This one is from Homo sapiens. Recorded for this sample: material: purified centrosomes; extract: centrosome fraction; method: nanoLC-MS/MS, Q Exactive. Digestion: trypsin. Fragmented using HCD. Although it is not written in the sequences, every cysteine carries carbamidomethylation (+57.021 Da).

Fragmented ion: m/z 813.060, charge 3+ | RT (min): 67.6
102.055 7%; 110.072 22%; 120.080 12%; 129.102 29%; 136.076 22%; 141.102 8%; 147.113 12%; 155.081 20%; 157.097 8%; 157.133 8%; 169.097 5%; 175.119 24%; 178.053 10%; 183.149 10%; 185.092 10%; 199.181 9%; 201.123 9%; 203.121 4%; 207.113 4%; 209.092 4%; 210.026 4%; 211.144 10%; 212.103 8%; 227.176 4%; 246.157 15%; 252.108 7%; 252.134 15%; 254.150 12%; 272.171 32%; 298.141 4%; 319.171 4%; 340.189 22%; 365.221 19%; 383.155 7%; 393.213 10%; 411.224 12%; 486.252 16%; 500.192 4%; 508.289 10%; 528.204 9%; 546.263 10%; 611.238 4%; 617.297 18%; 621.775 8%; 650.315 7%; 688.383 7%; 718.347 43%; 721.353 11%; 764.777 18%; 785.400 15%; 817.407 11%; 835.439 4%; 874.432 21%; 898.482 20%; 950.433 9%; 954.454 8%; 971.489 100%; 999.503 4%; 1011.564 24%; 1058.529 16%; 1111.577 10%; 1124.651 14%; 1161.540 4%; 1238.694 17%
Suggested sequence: EPALPLEPDSGGNTSPGVTANGEAR with an M+1 precursor (90%)
Modifications: none
Monoisotopic mass: 2435.1565 Da
Backbone bonds with an ion: 11 of 24
Protein: Rho guanine nucleotide exchange factor 2 (ARHGEF2, Q92974)
Observed mass: 2436.158 Da (M+1 peak)
Order not shown by the fragments: E1-A3, P5-T14, N21-E23
Explained peaks: 971.489 y10, 718.347 y7, 175.119 y1, 340.189 internal PLE, 874.432 y9, 617.297 y6, 1058.529 y11, 486.252 y10²⁺, 246.157 y2, 411.224 b4, 254.150 internal PGV, 817.407 y8, 393.213 b4-H2O, 546.263 y5, 528.204 internal PDSGGN, 954.454 y10-NH3, 102.055 a1, 298.141 b3, 209.092 b2-H2O